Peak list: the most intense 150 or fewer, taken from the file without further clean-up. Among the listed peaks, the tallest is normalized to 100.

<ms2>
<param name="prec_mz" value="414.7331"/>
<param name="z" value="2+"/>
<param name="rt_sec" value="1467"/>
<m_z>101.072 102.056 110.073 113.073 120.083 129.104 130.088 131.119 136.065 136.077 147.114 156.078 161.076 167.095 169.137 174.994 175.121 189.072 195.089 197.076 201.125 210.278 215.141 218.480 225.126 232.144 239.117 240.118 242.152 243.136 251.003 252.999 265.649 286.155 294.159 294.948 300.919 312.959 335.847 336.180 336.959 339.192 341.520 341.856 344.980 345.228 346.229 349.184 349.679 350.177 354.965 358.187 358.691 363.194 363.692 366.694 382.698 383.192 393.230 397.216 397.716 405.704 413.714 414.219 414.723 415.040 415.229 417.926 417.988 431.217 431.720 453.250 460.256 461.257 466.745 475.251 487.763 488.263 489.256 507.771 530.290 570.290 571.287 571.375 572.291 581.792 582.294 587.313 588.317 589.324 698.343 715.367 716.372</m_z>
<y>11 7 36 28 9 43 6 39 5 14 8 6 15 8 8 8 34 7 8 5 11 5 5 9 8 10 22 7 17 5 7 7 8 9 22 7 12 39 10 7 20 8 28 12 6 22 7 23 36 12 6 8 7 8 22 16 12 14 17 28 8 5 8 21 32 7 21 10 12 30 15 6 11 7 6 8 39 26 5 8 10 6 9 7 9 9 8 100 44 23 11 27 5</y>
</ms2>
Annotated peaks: 587.313 -> y5; 588.317 -> y5 iso1; 349.679 -> y6-NH3++; 110.073 -> imm(H); 175.121 -> y1; 715.367 -> y6; 589.324 -> y5 iso2; 294.159 -> y5++; 242.152 -> b2; 393.230 -> y3; 698.343 -> y6-NH3; 101.072 -> imm(Q); 530.290 -> y4; 120.083 -> imm(F); 225.126 -> b2-NH3; 358.187 -> y6++; 265.649 -> y4++; 358.691 -> y6++ iso1; 570.290 -> y5-NH3; 716.372 -> y6 iso1
Candidate: LQGHAFR 0.98
Calculated monoisotopic mass: 827.4402 Da
Mass error: +13.8 ppm
Share of listed intensity explained: 31%

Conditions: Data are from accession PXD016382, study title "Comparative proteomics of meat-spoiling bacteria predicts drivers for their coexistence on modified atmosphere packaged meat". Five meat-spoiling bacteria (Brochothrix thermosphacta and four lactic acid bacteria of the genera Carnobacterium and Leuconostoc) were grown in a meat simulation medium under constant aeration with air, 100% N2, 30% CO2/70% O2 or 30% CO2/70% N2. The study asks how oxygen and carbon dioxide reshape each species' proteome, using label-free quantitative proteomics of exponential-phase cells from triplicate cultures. Sample details: material: bacterial cells; medium: meat simulation medium; time: exponential growth phase. Cleavage enzyme: trypsin. Fragmentation by HCD; spectra measured on Q Exactive HF-X.